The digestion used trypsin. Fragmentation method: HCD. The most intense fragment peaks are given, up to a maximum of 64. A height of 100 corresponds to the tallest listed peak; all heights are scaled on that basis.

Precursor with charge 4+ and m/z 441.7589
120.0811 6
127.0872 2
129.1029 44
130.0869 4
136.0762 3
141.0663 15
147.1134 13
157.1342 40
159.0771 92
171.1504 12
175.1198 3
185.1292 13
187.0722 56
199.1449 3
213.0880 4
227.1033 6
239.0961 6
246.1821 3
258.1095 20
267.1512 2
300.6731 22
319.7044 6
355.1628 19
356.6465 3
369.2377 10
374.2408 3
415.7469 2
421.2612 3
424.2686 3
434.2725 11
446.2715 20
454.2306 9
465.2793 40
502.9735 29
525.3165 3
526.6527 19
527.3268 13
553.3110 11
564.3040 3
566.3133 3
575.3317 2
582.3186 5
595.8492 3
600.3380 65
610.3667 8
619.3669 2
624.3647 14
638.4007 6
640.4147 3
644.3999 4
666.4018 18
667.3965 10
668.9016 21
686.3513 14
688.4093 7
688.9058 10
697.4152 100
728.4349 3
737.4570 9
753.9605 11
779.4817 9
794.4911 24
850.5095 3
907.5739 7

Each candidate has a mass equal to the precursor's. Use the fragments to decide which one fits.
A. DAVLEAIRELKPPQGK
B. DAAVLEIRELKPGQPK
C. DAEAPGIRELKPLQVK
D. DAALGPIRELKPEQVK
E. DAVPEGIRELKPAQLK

The answer is D. The counts of b and y ions that match are 3 for A, 6 for B, 5 for C, 16 for D and 3 for E.

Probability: 99%
Identified fragments: y1-H2O at 129.1029; y1-NH3 at 130.0869; y1 at 147.1134; internal AL-CO at 157.1342; a2 at 159.0771; internal AL at 185.1292; b2 at 187.0722; internal PE at 227.1033; y2 at 246.1821; b3 at 258.1095; y5^2 at 300.6731; internal PEQ at 355.1628; y3 at 374.2408; y7^2 at 421.2612; internal GPIR at 424.2686; y11^3 at 446.2715; internal PEQV at 454.2306; y12^3 at 465.2793; y13^3 at 502.9735; y14^3 at 526.6527; y5 at 600.3380; y11^2 at 668.9016; y12-H2O^2 at 688.4093; y12-NH3^2 at 688.9058; y12^2 at 697.4152; y6 at 728.4349; y13^2 at 753.9605